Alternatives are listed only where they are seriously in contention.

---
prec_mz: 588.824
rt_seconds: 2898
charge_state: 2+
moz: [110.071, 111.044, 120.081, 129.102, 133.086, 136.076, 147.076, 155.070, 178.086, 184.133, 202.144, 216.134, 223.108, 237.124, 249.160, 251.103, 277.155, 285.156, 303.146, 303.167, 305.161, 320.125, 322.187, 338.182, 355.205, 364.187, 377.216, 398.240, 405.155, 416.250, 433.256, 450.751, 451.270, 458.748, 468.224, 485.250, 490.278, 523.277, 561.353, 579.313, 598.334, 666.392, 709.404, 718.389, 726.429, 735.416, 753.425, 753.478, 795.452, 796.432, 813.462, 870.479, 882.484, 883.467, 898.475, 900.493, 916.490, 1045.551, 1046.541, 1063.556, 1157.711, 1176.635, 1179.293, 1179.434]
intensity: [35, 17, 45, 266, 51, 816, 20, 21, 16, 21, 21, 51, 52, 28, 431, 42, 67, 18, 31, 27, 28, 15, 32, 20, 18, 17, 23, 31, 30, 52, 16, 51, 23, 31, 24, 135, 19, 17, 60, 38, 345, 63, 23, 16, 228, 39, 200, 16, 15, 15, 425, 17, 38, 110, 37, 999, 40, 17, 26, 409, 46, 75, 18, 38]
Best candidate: LYSSKLYRF (prob. 99%)
Elemental formula: C57H85N13O14; Calculated mass: 1175.6339 Da; Share of listed intensity explained: 79%; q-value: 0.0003; Protein: BTB/POZ domain-containing protein KCTD20 (KCTD20, Q7Z5Y7); Protein positions: 287-295; Precursor neutral mass: 1175.633 Da
Ions assigned:
ion	m/z
F immonium	120.081
Y immonium	136.076
int SK	216.134
int YS-CO	223.108
a2	249.160
int YS	251.103
b2	277.155
int SSK-H2O	285.156
int SSK	303.167
y2-NH3	305.161
y2	322.187
y5-NH3²⁺	355.205
b3	364.187
int SSKL	416.250
int LYR	433.256
y7²⁺	450.751
y3-NH3	468.224
y3	485.250
y8-H2O²⁺	523.277
int KLYR	561.353
b5	579.313
y4	598.334
y5-NH3	709.404
y5	726.429
y6-H2O	795.452
y6-NH3	796.432
y6	813.462
y7-H2O	882.484
y7-NH3	883.467
y7	900.493
y8-H2O	1045.551
y8	1063.556
precursor	1176.635

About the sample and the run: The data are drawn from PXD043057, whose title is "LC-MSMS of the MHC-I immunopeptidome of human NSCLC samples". The specimen is from Homo sapiens. Proteogenomic study of the MHC class I immunopeptidome of primary non-small cell lung cancer tumors, using sample-specific RNA-seq databases to identify MHC I-associated peptides and classify them as mutated or unmutated tumor antigens. All runs are tumor samples from individual patients, some injected twice, with no treatment or control groups. Experimental condition: material: lung tumor tissue; clinical group: non-small cell lung carcinoma; extract: MHC class I immunoprecipitation (W6/32), eluted peptides. No digest: the peptides were measured without adding a protease. Spectra from orbitrap.